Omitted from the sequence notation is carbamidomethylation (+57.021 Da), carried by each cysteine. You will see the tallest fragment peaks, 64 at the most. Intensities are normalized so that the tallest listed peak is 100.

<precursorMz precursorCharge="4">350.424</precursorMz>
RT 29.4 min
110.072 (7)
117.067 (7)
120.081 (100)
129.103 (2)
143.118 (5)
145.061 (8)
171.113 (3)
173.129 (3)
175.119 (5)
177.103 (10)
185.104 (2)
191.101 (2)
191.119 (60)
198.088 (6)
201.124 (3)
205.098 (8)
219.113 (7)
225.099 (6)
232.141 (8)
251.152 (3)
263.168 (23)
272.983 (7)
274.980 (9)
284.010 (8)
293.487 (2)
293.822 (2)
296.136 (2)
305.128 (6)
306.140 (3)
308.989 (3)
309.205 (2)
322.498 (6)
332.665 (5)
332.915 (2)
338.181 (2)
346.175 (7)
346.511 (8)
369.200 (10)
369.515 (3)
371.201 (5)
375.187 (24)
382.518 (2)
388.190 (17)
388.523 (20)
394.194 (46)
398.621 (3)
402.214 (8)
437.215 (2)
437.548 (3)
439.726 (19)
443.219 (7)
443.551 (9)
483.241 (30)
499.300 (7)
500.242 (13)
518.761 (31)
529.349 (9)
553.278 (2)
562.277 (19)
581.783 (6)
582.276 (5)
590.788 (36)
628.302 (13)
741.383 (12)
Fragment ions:
- y1 +R, 175.119
- y2 +G, 232.141
- y3 +H, 369.200
- y3^2, 185.104
- y4 +M, 500.242
- y5 +Q, 628.302
- y6 +L, 741.383
- y7^2 +H, 439.726
- y7^3, 293.487
- y8^2 +S, 483.241
- y8^3, 322.498
- y9^2 +A, 518.761
- y9^3, 346.175
- y10^2 +S, 562.277
- y10^3, 375.187
- y11^2 +G, 590.788
- y11^3, 394.194
- y12^3 +F, 443.219
- y12^4, 332.665
- b2 +AF, 219.113
- y5-NH3^2, 306.140
- y11-H2O^2, 581.783
- y11-NH3^2, 582.276
- a2, 191.119
- internal GS-CO, 117.067
- internal GS, 145.061
- internal FG-CO, 177.103
- internal FG, 205.098
- internal SH, 225.099
- internal HL, 251.152
- internal ASH, 296.136
- internal SHL, 338.181
- H immonium, 110.072
- F immonium, 120.081
- y7^3 iso1, 293.822
- y12^4 iso1, 332.915
- y9^3 iso1, 346.511
- y12^3 iso1, 443.551
Best hit: AFGSASHLQMHGR
How sure: 0.99
Lower-ranked matches: nothing close
Mods: none
Formula: C59H91N21O17S
Share of listed intensity explained: 77%
Bonds covered: 12 of 12
From protein: Zinc finger protein 433 (ZNF433, Q8N7K0)
Measured neutral mass: 1397.667 Da
Order taken from the database: none

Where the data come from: The sample was obtained from Homo sapiens. The proteins were cleaved with trypsin. The fragments were produced by HCD.